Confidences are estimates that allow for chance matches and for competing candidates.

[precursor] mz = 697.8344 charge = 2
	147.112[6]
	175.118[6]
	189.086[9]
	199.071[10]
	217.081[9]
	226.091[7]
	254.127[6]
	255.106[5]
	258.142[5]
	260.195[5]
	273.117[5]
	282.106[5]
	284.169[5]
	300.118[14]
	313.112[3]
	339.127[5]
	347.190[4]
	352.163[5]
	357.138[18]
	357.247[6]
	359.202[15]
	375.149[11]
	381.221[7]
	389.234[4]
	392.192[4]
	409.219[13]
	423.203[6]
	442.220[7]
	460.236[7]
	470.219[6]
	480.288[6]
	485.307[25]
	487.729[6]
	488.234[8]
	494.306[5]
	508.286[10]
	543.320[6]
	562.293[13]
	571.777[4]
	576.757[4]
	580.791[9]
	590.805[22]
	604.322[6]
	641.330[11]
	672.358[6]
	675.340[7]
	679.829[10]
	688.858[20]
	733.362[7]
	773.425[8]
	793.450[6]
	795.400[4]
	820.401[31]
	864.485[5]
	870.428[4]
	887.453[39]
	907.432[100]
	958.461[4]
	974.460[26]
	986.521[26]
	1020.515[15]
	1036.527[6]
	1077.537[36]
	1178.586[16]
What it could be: {"DTTGLSSENTELK": "firm"}
Chemical formula: C56H95N15O26
Monoisotopic mass: 1393.6573 Da
Intensity explained: 46%
Bond coverage: 10 of 12
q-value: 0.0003
Order not shown by the fragments: D1-T2, N9-T10
What each peak is: y1+ +K = 147.112 | y2+ +L = 260.195 | y3+ +E = 389.234 | y5+ +NT = 604.322 | y6+ +E = 733.362 | y7+ +S = 820.401 | y8+ +S = 907.432 | y9+ +L = 1020.515 | y10+ +G = 1077.537 | y11+ +T = 1178.586 | b2+ +DT = 217.081 | b4+ +TG = 375.149 | b5+ +L = 488.234 | y11-H2O++ = 580.791 | b2-H2O+ = 199.071 | b3-H2O+ = 300.118 | b4-H2O+ = 357.138 | b5-H2O+ = 470.219 | a2+ = 189.086 | a5+ = 460.236 | int(GLS) = 258.142
Likely co-fragmented peptide: LTGHVNTEALPSR [z=2] - y1+ = 175.118 | y3+ = 359.202 | b4+ = 409.219 | b5+ = 508.286 | y5+ = 543.320 | y8+ = 887.453 | y9+ = 986.521

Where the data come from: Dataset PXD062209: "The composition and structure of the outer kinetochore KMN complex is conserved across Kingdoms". Source species: Arabidopsis thaliana. Sample details: material: cell suspension culture; extract: GSrhino affinity purification, on-bead digest. The proteins underwent trypsin digestion. The mass spectrometer used for acquisition was Q Exactive.